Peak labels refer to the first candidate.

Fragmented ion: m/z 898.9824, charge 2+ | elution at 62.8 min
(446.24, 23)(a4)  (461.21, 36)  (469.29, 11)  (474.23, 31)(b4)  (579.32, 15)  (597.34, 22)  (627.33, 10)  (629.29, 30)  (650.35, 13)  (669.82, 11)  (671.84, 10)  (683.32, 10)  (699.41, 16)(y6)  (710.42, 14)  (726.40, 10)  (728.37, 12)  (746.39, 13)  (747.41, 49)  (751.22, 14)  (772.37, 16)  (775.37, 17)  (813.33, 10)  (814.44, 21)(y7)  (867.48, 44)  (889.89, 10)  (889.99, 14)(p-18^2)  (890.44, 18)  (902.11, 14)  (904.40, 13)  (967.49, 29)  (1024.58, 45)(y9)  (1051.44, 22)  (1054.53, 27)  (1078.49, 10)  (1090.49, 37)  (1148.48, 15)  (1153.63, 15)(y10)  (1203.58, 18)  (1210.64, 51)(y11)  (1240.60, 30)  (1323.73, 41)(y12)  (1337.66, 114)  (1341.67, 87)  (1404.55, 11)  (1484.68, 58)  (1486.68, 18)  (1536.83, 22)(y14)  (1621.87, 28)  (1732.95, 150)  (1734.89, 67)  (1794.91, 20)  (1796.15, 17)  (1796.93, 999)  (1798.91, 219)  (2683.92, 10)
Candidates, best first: {"IM(+15.99)NVIGEPIDERGPIK": "highly likely"}
Modified residues: oxidation on M2
Precursor error: +0.0 ppm
Intensity explained: 10%
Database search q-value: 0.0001
Source protein: ATP synthase F(1) complex subunit beta, mitochondrial (ATP5F1B, P06576)
Protein positions: 144-159
Organism: Homo sapiens
Residues the ladder does not order: I1-M2, N3-V4, P8-I9, E11-K16
Probable co-eluting peptide: LAEM(+15.99)PADSGYPAYLGAR [z=2] - 579.32 y5, 747.41 y7, 967.49 y9, 1051.44 b10, 1054.53 y10, 1240.60 y12, 1484.68 y14

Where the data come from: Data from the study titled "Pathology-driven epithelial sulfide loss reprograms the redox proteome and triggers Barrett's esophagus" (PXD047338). The biological source of the sample is Homo sapiens. Sample details: material: esophageal biopsy. The digesting enzyme was trypsin. Spectra were acquired on timsTOF Pro 2.